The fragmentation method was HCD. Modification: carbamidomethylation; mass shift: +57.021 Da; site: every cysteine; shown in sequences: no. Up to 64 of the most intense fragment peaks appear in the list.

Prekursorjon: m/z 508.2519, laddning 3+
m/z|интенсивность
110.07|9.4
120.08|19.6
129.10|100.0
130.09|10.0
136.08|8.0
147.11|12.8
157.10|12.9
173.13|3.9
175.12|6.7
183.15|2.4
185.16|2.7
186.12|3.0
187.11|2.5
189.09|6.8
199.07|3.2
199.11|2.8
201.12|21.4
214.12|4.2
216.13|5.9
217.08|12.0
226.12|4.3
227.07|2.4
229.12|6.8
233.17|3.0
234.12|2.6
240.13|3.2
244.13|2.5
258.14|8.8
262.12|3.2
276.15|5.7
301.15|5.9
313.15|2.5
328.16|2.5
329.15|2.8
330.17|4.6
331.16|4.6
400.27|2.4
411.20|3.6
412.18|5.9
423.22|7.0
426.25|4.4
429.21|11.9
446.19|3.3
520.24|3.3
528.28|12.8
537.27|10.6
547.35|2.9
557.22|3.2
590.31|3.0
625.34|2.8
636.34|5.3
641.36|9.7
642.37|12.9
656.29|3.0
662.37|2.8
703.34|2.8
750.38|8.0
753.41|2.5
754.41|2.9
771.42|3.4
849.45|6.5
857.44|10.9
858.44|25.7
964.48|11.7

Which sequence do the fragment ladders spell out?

The precursor sits at m/z 508.2519 with charge 3+, so the neutral mass is 1521.734 Da.

For the y series, read from the C-terminus and start from water plus a proton (19.018):
y1 147.11: +128.09 = K
y2 276.15: +129.04 = E
y3 423.22: +147.07 = F
y4 537.27: +114.05 = N
y5 636.34: +99.07 = V
y6 750.38: +114.04 = N
y7 849.45: +99.07 = V
y8 964.48: +115.03 = D
From the last y ion to the whole peptide (MH+): 558.26 = a stretch of undetermined residues

That gives [558.26]DVNVNFEK; these steps do not settle the rest.

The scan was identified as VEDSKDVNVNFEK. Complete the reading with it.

Gap 558.26 -> VEDSK (558.265)
Whole peptide: calculated 1521.731 Da, measured 1521.734.

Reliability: very high, 99%
Assignments: {"F immonium": 120.08, "y1-H2O": 129.10, "y1-NH3": 130.09, "y1": 147.11, "a2": 201.12, "b2": 229.12, "y2-H2O": 258.14, "y2": 276.15, "internal DSK-H2O": 313.15, "internal NVN": 328.16, "internal DVN": 329.15, "internal DSK": 331.16, "y3": 423.22, "internal DSKD": 446.19, "y4-NH3": 520.24, "y4": 537.27, "y10++": 590.31, "y5": 636.34, "b6-H2O": 656.29, "y12-H2O++": 703.34, "y6": 750.38, "y7": 849.45, "y8": 964.48}